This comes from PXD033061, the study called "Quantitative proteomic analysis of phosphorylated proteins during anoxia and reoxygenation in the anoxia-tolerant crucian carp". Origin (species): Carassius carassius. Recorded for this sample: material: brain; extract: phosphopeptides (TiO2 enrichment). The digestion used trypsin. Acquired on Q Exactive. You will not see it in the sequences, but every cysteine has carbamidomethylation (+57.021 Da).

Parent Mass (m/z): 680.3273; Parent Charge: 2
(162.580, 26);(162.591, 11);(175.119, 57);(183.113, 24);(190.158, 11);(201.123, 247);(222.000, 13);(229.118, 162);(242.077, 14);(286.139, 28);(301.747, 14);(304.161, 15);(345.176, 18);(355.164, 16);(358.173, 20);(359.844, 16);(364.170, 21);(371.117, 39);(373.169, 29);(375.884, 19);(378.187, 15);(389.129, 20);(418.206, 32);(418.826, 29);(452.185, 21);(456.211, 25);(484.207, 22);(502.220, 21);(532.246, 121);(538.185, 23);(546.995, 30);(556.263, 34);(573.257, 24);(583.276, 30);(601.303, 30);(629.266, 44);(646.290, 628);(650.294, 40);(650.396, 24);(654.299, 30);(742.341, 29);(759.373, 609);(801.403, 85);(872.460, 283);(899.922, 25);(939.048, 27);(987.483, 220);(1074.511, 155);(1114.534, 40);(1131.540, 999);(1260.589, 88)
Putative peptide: VEGSDLLNNNER - almost certain
Precursor error: -1.9 ppm | Matched intensity: 83% | Source protein: Sodium/potassium-transporting ATPase subunit beta (atp1b3b, A0A6P6LAQ7) | Measured neutral mass: 1358.640 Da | Residues whose order the peaks leave open: none
Ions assigned:
175.119	y1
201.123	a2
229.118	b2
286.139	b3
304.161	y2
345.176	a4
355.164	b4-H2O
373.169	b4
389.129	int(EGSD)
418.206	y3
532.246	y4
583.276	b6-H2O
629.266	y5-NH3
646.290	y5
742.341	y6-NH3
759.373	y6
872.460	y7
987.483	y8
1074.511	y9
1131.540	y10
1260.589	y11